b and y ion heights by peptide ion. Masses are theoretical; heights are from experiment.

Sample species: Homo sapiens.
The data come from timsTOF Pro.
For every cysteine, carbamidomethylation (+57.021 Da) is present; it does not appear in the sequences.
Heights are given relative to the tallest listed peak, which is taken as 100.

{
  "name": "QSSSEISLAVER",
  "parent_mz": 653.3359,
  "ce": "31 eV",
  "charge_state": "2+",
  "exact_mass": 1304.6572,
  "mz_array": [216.098, 403.230, 474.267, 519.205, 587.351, 674.383, 787.467, 903.442, 916.510, 1003.542, 1090.574, 1177.606],
  "intensity_array": [56, 34, 100, 33, 99, 90, 68, 23, 30, 46, 59, 43],
  "annotation": ["b2+", "y3+", "y4+", "b5+", "y5+", "y6+", "y7+", "b9+", "y8+", "y9+", "y10+", "y11+"]
}

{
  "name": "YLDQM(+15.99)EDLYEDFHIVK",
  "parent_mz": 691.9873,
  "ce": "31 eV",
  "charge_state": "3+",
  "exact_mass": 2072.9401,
  "mz_array": [246.181, 277.155, 359.265, 392.182, 444.235, 496.324, 520.240, 525.766, 643.393, 667.276, 758.420, 777.861, 796.318, 841.890, 887.462, 899.404, 911.345, 914.890, 1024.429, 1050.526, 1163.609, 1187.493, 1278.636],
  "intensity_array": [48, 44, 18, 34, 71, 26, 51, 41, 100, 60, 56, 30, 21, 30, 56, 52, 25, 31, 21, 41, 17, 46, 24],
  "annotation": ["y2+", "b2+", "y3+", "b3+", "y7++", "y4+", "b4+", "y8++", "y5+", "b5+", "y6+", "y12++", "b6+", "y13++", "y7+", "y14++", "b7+", "b14++", "b8+", "y8+", "y9+", "b9+", "y10+"]
}

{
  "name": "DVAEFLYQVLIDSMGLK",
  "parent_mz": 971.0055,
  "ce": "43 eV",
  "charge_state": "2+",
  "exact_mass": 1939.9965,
  "mz_array": [215.103, 286.140, 317.218, 415.182, 448.259, 535.291, 562.251, 650.318, 675.335, 763.402, 838.398, 876.486, 966.457, 975.554, 1065.525, 1103.613, 1178.609, 1266.676, 1379.760, 1526.829],
  "intensity_array": [31, 44, 27, 89, 17, 58, 56, 100, 28, 2, 19, 42, 12, 28, 29, 14, 13, 44, 26, 13],
  "annotation": ["b2+", "b3+", "y3+", "b4+", "y4+", "y5+", "b5+", "y6+", "b6+", "y7+", "b7+", "y8+", "b8+", "y9+", "b9+", "y10+", "b10+", "y11+", "y12+", "y13+"]
}